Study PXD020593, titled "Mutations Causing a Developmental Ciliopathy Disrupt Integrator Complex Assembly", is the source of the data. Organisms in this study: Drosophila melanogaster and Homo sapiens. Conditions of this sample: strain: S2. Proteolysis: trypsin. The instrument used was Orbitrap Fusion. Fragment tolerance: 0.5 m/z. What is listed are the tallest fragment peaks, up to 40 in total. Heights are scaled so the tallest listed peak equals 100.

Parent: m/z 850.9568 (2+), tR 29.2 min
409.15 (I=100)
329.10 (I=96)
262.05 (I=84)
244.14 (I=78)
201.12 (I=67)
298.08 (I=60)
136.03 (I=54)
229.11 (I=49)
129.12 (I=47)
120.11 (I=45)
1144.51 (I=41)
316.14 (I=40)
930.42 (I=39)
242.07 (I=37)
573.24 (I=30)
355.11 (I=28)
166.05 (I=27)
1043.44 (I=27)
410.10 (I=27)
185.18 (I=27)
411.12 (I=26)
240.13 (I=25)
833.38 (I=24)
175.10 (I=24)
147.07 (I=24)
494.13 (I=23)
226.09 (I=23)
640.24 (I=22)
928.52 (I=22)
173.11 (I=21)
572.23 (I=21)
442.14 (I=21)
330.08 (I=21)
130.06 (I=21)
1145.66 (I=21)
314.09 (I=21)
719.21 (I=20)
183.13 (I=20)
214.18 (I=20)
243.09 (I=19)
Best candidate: DLSLQTLNTAATLDPK
Confidence: 99%
Modified residues: none
Elemental formula: C73H125N19O27
Calculated monoisotopic mass: 1699.8992 Da
Error: -0.1 ppm
Backbone bonds with an ion: 9 of 15
Protein match: Cell division cycle protein 27 homolog (Cdc27, Q9VS37)
Residues: 764-779
Measured neutral mass: 1699.899 Da
Order not shown by the fragments: D1-L2, L4-Q5, T9-A11, T12-D14
Labelled peaks: 147.07 (y1), 244.14 (y2), 573.24 (y5), 409.15 (y8 2+), 930.42 (y9), 1043.44 (y10), 1144.51 (y11), 229.11 (b2), 316.14 (b3), 129.12 (y1-H2O), 226.09 (y2-H2O), 298.08 (b3-H2O), 640.24 (b6-H2O), 201.12 (a2), 1145.66 (y11 13C)